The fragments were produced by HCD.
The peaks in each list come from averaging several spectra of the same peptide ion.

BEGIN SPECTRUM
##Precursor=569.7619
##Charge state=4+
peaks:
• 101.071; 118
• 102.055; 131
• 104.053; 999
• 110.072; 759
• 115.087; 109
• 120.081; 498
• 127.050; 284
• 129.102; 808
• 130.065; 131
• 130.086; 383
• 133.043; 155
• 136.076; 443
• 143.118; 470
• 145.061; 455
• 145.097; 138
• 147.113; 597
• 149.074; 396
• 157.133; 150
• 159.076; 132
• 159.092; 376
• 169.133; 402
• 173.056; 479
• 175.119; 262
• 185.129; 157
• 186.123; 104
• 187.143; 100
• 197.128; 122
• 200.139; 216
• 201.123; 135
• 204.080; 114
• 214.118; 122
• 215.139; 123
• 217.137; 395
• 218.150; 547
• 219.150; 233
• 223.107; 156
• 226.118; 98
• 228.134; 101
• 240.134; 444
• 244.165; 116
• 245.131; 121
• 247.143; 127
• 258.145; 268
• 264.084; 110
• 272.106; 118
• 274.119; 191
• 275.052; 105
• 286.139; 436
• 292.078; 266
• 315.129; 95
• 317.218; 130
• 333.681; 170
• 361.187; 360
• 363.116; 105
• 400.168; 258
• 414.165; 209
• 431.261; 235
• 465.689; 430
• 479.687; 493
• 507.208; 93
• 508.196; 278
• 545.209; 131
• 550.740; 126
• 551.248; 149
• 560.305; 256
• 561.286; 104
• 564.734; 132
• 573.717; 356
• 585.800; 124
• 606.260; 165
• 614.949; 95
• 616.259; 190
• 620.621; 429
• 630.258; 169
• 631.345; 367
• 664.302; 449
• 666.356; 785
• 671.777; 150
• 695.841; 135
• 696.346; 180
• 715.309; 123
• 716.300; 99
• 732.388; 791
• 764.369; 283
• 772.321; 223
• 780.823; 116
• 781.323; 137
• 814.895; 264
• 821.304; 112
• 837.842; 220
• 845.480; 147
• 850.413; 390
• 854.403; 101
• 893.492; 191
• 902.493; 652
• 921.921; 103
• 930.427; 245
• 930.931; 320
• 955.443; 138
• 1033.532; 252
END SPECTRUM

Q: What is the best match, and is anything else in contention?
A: DGLMC[+57.0215]ATHGYHMGITAENVAK - 99%

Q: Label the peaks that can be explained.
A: y1 147.113, y2 218.150, y3 317.218, y4 431.261, y5 560.305, y6 631.345, y7 732.388, y9 902.493, y10 1033.532, y11(2+) 585.800, y13(2+) 695.841, y14(2+) 764.369, y15(2+) 814.895, y16(2+) 850.413, y17(2+) 930.427, y17(3+) 620.621, y18(3+) 664.302, b2 173.056, b3 286.139, y1-H2O 129.102, y1-NH3 130.086, y2-H2O 200.139, y2-NH3 201.123, y17-NH3(2+) 921.921, a2 145.061, a3 258.145, internal NV-CO 186.123, internal IT-CO 187.143, internal IT-H2O 197.128, internal NV 214.118, internal IT 215.139, internal LM-CO 217.137, internal LM 245.131, internal MC[+57.0215]-CO 264.084, internal MC[+57.0215] 292.078, internal AEN 315.129, internal MC[+57.0215]A 363.116, imm(E) 102.055, imm(M) 104.053, imm(H) 110.072, imm(C(cam)) 133.043, imm(Y) 136.076, y13(2+) M+1 696.346, y17(2+) M+1 930.931